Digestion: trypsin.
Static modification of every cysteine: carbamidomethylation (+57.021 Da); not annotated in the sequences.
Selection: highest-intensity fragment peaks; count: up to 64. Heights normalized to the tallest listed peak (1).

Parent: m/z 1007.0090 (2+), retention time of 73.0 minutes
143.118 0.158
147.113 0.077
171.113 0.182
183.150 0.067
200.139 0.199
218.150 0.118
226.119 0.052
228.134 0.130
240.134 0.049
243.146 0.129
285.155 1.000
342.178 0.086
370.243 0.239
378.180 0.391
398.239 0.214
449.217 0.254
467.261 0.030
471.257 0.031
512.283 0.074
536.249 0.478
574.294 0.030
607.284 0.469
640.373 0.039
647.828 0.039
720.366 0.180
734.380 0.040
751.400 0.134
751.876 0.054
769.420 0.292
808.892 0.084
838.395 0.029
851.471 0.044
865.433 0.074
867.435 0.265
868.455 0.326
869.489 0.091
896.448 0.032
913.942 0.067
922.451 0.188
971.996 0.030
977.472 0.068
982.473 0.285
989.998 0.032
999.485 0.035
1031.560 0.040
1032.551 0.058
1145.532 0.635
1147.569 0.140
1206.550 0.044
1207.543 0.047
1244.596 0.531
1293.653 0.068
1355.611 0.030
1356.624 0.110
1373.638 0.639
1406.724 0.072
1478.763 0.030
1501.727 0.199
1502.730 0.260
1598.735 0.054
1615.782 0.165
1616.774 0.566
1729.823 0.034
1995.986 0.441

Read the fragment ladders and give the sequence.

The precursor at m/z 1007.0090 with charge 2+ has a neutral mass of 2012.003 Da.

y ions read from the C-terminal end; the starting point is water plus a proton (19.018):
y1 147.113: +128.095 = K
y2 218.150: +71.037 = A
y3 378.180: +160.030 = C(+57.02)
y4 449.217: +71.037 = A
y5 536.249: +87.032 = S
y6 607.284: +71.035 = A
y7 720.366: +113.082 = L/I
y8 867.435: +147.069 = F
y9 982.473: +115.038 = D
y10 1145.532: +163.059 = Y
y11 1244.596: +99.064 = V
y12 1373.638: +129.042 = E
y13 1501.727: +128.089 = K
y14 1615.782: +114.055 = N
MH+ exceeds the last y ion by 397.23, corresponding to a gap, not read here

From a start of one proton (1.007), the b ions read from the N-terminal end:
b2 171.113: +170.106 = a mass that would fit A + V, or G + L/I
b3 285.155: +114.042 = N
b4 398.239: +113.084 = L/I
b5 512.283: +114.044 = N
b6 640.373: +128.090 = K
b7 769.420: +129.047 = E
b9 1031.560: +262.140 = a mass that would fit V + Y
b11 1293.653: +262.093 = a mass that would fit D + F, or M + M
b12 1406.724: +113.071 = L/I

Reading, N- to C-terminus: {170.106}NLNKEVYDFLASACAK (unresolved stretches are given as masses). L = Leu or Ile.

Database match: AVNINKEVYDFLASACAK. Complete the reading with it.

- AV: calculated 170.106, observed 170.106
Calculated mass 2012.004 Da; observed 2012.003 Da.

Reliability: very strong, 99%
Annotation:
  285.155 b3
  1373.638 y12
  1145.532 y10
  1244.596 y11
  536.249 y5
  607.284 y6
  378.180 y3
  769.420 b7
  982.473 y9
  867.435 y8
  1502.730 y13 isotope
  449.217 y4
  370.243 a4
  398.239 b4
  1501.727 y13
  200.139 y2-H2O
  171.113 b2
  720.366 y7
  1615.782 y14
  143.118 a2
  751.400 b7-H2O
  228.134 NI internal
  243.146 NK internal
  218.150 y2
  1356.624 y12-NH3
  342.178 NIN internal
  147.113 y1
  512.283 b5
  1406.724 b12
  1293.653 b11
  1598.735 y14-NH3
  851.471 b8-NH3
  1031.560 b9
  640.373 b6
  471.257 NKEV internal
  1355.611 y12-H2O